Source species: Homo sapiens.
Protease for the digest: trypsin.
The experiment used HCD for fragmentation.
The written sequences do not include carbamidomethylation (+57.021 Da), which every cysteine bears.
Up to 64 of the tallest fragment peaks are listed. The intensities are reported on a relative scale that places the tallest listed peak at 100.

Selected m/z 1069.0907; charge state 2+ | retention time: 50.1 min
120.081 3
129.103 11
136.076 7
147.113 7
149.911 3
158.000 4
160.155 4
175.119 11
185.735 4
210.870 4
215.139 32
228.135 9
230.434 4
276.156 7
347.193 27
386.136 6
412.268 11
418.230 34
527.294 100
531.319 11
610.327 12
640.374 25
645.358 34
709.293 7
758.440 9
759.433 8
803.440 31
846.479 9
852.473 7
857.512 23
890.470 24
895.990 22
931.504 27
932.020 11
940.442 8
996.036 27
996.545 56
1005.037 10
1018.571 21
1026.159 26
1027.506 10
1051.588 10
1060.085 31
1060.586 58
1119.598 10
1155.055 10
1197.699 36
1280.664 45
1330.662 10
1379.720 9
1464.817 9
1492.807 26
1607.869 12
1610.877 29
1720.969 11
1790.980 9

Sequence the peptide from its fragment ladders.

From precursor m/z 1069.0907 and charge 2+, the neutral mass comes to 2136.167 Da.

Starting from water plus a proton (19.018), the y series reads from the C-terminus:
y1 147.113: +128.095 = K
y2 276.156: +129.043 = E
y3 347.193: +71.037 = A
y4 418.230: +71.037 = A
y5 531.319: +113.089 = L/I
y6 645.358: +114.039 = N
y7 758.440: +113.082 = L/I
y8 857.512: +99.072 = V
y10 1119.598: +262.086 = tentatively D + F, or M + M, order unknown
y? 1610.877: +491.279 = a stretch of undetermined residues
Spacing between the final y ion and MH+: 526.30 = a stretch of undetermined residues

Stepping through the b ions from the N-terminus, beginning from a proton (1.007):
b? 412.268: +411.261 = a stretch of undetermined residues
b? 527.294: +115.026 = D
b? 640.374: +113.080 = L/I
b? 803.440: +163.066 = Y
b? 890.470: +87.030 = S
b? 1018.571: +128.101 = K
b? 1280.664: +262.093 = tentatively D + F, or M + M, order unknown
b? 1379.720: +99.056 = V
b? 1492.807: +113.087 = L/I
b? 1790.980: +298.173 = a stretch of undetermined residues
Step from the last b ion to MH+ less water: 328.18 = a stretch of undetermined residues

Reading, N- to C-terminus: <gap 411.261>DLYSK<gap 262.093>VLNLAAEK (unresolved stretches are given as masses). L stands for leucine or isoleucine, which have the same mass.

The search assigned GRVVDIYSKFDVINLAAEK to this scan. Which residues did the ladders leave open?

Gap 411.261 -> GRVV (411.259)
Gap 262.093 -> FD (262.095)
Total: 2136.158 Da calculated, 2136.167 Da from the precursor.

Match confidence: 99%
Peak identities: F immonium at 120.08; y1-H2O+ at 129.10; Y immonium at 136.08; y1+ at 147.11; internal IN at 228.14; y2+ at 276.16; y3+ at 347.19; b4+ at 412.27; y4+ at 418.23; b5+ at 527.29; y5+ at 531.32; b6+ at 640.37; y6+ at 645.36; y7+ at 758.44; b7+ at 803.44; y8+ at 857.51; b8+ at 890.47; b16++ at 895.99; b17++ at 931.50; b18++ at 996.04; b18++ isotope at 996.55; b9+ at 1018.57; p-H2O++ at 1060.09; p-NH3++ at 1060.59; y10+ at 1119.60; b11+ at 1280.66; b12+ at 1379.72; a13+ at 1464.82; b13+ at 1492.81; y14+ at 1610.88; b16+ at 1790.98